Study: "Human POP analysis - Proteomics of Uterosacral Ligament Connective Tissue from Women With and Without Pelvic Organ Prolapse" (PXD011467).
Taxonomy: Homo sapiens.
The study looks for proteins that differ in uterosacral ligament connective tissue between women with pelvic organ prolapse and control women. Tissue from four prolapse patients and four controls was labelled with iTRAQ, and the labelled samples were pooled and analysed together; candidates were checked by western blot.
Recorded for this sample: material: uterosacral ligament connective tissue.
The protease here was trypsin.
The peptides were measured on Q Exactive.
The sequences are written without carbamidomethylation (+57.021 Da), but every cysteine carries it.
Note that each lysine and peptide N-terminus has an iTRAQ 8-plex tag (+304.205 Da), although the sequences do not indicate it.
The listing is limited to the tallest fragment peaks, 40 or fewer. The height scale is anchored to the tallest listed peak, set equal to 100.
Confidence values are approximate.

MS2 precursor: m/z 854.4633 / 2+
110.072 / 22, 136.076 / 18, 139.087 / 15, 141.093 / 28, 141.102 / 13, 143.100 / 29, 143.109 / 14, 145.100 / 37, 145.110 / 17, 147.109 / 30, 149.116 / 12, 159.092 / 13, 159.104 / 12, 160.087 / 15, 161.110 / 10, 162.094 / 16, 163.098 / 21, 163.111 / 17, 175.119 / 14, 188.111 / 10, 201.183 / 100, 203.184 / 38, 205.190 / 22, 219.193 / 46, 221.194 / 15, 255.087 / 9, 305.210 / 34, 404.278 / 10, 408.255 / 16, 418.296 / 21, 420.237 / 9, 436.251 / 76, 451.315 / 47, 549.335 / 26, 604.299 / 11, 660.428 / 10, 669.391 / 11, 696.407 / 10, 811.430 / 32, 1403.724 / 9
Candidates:
1) MIFDVESMK [almost certain]
Modified residues: only the fixed ones
Elemental formula: C62[13C]14H126N16[15N]2O21S2
Monoisotopic mass: 1706.9197 Da
Error: -4.5 ppm
Share of listed intensity explained: 28%
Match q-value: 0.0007
Protein: Poly [ADP-ribose] polymerase 1 (PARP1, P09874)
Neutral mass: 1706.912 Da
Explained peaks:
b1	436.25
y1	451.32
intact tag	305.21
b4	811.43
b2	549.34
a1	408.26
y3	669.39
b3	696.41